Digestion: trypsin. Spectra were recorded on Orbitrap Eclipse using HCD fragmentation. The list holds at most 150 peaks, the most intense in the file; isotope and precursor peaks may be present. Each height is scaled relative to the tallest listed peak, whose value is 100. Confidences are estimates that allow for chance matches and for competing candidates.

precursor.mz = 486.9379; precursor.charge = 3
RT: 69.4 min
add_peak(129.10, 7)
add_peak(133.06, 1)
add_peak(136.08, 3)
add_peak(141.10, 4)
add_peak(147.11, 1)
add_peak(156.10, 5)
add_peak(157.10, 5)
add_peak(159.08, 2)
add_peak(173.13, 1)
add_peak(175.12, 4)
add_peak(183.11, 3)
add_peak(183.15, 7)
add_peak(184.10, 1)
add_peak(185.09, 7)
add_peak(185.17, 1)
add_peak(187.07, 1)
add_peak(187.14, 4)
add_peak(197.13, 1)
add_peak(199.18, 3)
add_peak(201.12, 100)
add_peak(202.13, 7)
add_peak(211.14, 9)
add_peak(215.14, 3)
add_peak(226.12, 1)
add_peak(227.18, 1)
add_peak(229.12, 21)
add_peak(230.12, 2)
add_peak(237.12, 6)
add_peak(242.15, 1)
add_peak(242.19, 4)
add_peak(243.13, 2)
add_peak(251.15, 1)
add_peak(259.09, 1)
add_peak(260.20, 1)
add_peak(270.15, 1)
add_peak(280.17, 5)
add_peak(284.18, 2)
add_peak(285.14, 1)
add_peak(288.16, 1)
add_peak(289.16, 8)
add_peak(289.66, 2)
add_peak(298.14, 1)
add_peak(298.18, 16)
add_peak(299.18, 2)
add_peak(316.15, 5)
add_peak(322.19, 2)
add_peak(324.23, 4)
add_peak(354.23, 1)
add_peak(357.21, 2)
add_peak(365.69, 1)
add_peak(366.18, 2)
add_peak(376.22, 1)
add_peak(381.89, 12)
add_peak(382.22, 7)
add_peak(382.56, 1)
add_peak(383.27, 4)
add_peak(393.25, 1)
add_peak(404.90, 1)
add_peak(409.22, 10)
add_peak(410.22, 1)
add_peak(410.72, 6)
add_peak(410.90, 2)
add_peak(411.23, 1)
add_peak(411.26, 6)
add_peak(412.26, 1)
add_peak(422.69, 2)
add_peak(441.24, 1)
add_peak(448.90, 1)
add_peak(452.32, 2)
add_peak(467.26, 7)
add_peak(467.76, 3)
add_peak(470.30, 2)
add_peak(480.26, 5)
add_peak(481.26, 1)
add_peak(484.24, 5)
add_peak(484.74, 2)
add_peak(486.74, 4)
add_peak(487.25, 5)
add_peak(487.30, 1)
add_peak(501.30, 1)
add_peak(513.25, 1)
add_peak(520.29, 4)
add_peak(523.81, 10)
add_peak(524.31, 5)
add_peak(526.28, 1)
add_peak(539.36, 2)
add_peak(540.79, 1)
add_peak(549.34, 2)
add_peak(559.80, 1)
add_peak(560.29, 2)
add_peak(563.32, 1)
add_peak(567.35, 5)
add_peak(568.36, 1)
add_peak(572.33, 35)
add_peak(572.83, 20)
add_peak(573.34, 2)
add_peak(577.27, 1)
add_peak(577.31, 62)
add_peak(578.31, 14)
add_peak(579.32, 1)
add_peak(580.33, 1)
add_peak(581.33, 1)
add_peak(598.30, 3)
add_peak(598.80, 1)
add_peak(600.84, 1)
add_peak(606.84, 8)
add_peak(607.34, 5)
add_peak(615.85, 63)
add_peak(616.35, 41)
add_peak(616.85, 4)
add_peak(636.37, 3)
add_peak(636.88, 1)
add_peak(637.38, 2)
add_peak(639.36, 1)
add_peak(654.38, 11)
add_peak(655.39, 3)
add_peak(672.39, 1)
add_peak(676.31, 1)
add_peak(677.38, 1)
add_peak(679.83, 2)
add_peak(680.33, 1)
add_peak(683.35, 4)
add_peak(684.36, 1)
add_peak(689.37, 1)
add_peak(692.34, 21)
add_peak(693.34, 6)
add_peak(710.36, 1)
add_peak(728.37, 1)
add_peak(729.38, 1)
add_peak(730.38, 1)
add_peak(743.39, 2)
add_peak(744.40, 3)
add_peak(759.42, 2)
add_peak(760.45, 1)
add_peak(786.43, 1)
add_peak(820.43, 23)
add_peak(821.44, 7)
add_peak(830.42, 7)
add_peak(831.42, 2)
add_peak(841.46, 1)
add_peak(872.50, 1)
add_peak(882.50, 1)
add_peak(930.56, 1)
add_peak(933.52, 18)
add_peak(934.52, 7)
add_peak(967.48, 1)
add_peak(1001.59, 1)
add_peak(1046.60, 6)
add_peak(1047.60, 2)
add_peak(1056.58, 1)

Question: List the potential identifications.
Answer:
  DISPLLKDPASFR 99%

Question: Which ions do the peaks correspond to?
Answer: SP-CO internal (157.10), AS internal (159.08), y1 (175.12), PL-CO internal (183.15), SP internal (185.09), LL-CO internal (199.18), a2 (201.12), a2 M+1 (202.13), PL internal (211.14), LL internal (227.18), b2 (229.12), b2 M+1 (230.12), LK internal (242.19), ISP-H2O internal (280.17), a3 (288.16), y5++ (289.16), y5++ M+1 (289.66), b3-H2O (298.14), ISP internal (298.18), ISP internal M+1 (299.18), b3 (316.15), y2 (322.19), PLL internal (324.23), LKD internal (357.21), y10+++ (381.89), y10+++ M+1 (382.22), y10+++ M+2 (382.56), y3 (409.22), y3 M+1 (410.22), y7++ (410.72), y11+++ (410.90), y7++ M+1 (411.23), ISPL internal (411.26), ISPL internal M+1 (412.26), PLLK internal (452.32), y8++ (467.26), y8++ M+1 (467.76), LLKD internal (470.30), y4 (480.26), y4 M+1 (481.26), y9++ (523.81), y9++ M+1 (524.31), y10-H2O++ (563.32), PLLKD internal (567.35), PLLKD internal M+1 (568.36), y10++ (572.33), y10++ M+1 (572.83), y10++ M+2 (573.34), y5 (577.31), y5 M+1 (578.31), y5 M+2 (579.32), y11-H2O++ (606.84), y11-H2O++ M+1 (607.34), y11++ (615.85), y11++ M+1 (616.35), y11++ M+2 (616.85), y12++ (672.39), y6 (692.34), y6 M+1 (693.34), y7 (820.43), y7 M+1 (821.44), b8 (882.50), y8 (933.52), y8 M+1 (934.52), y9 (1046.60), y9 M+1 (1047.60)
Another precursor seems to contribute: TYDIHFYPTFR (3+), giving y4 (520.29), y5 (683.35), y6 (830.42), y7 (967.48)